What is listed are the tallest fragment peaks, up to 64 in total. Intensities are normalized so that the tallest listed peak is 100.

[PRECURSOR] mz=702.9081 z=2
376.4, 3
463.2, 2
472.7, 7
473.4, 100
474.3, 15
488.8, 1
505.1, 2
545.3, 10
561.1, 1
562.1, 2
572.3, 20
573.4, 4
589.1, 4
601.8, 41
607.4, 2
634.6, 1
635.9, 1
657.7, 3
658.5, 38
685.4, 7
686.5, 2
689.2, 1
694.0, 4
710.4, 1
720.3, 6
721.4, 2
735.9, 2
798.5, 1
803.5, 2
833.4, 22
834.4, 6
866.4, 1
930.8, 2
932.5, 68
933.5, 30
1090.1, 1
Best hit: [+42.0106]-SWFSGLLVPK[+229.1629], 99%
Error: +0.0 ppm | Intensity explained: 73% | Bonds covered: 5 of 9 | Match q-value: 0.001 | Protein match: Adenylate cyclase type 6 (ADCY6, O43306) | Residues: 2-11 | Organism: Homo sapiens | Measured neutral mass: 1403.802 Da | Order taken from the database: S1-W2, F3-L6
Peak identities: y1 = 376.4; y2 = 473.4; y2 isotope = 474.3; y8 2+ = 545.3; y3 = 572.3; y3 isotope = 573.4; b5-H2O = 589.1; y4 = 685.4; y4 isotope = 686.5; p-H2O 2+ = 694.0; b6 = 720.3; b6 isotope = 721.4; b7 = 833.4; b7 isotope = 834.4; b8 = 932.5; b8 isotope = 933.5

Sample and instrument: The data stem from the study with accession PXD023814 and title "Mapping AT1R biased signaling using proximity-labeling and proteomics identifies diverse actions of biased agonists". The biological source of the sample is Homo sapiens. Sample conditions: material: cells (streptavidin-enriched proximity-labeled proteins); genotype: doxycycline-inducible AT1R-APEX overexpression; extract: biotin-streptavidin enrichment; method: TMT multiplexed labeling, Orbitrap. Protein cleavage by trypsin. Fragmentation type: CID. Fragment m/z values are accurate only to about 0.5.